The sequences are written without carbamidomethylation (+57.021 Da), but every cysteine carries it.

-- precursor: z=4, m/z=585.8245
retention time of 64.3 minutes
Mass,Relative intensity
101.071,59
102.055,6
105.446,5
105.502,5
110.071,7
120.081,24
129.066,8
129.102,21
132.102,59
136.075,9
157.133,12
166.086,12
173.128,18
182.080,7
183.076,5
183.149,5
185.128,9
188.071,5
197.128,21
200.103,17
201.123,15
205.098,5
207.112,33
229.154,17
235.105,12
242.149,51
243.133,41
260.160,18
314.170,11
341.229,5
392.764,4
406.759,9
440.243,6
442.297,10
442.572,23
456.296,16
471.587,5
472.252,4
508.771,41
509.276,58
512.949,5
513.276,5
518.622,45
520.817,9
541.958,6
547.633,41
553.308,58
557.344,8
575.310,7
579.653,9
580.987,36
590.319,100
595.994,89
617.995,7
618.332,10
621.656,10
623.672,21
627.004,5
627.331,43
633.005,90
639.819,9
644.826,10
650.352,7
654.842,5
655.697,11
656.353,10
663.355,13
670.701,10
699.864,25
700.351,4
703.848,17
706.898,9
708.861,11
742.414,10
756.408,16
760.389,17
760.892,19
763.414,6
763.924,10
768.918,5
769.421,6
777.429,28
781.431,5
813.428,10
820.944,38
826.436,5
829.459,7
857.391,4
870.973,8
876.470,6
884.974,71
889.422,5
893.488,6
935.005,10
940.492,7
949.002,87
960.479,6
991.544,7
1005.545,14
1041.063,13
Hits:
1. IVRKFPAVETRN(+0.98)NNQQLAQL [tentative]
2. IVRKFPAVETRNN(+0.98)NQQLAQL [speculative]
3. IVRKFPAVETRNNN(+0.98)QQLAQL [speculative]
Protein: Nck-associated protein 1 (NCKAP1, Q9Y2A7)
Measured neutral mass: 2339.269 Da
Assignments for the leading candidate: imm Q at 101.07 | imm E at 102.06 | imm F at 120.08 | y1 at 132.10 | y2-H2O at 242.15 | y2-NH3 at 243.13 | y2 at 260.16 | y3-NH3 at 314.17 | b7 2+ at 406.76 | b8 2+ at 456.30 | b9 2+ at 520.82 | b14 3+ at 547.63 | b15 3+ at 590.32 | b16 3+ at 633.01 | b17 3+ at 670.70 | b12 2+ at 706.90 | b13 2+ at 763.92 | b14 2+ at 820.94 | b15 2+ at 884.97 | b16-NH3 2+ at 940.49 | b16 2+ at 949.00 | b17 2+ at 1005.55 | b18 2+ at 1041.06

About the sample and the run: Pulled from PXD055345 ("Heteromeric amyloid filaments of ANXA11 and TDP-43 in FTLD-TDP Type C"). The sample was prepared from Homo sapiens. Experimental condition: material: prefrontal cortex, sarkosyl-insoluble filament extract; clinical group: FTLD-TDP type C; extract: sarkosyl-insoluble, chymotrypsin digest; fraction: 1. The digestion used chymotrypsin. Mass spectrometer Q Exactive Plus, fragmentation HCD.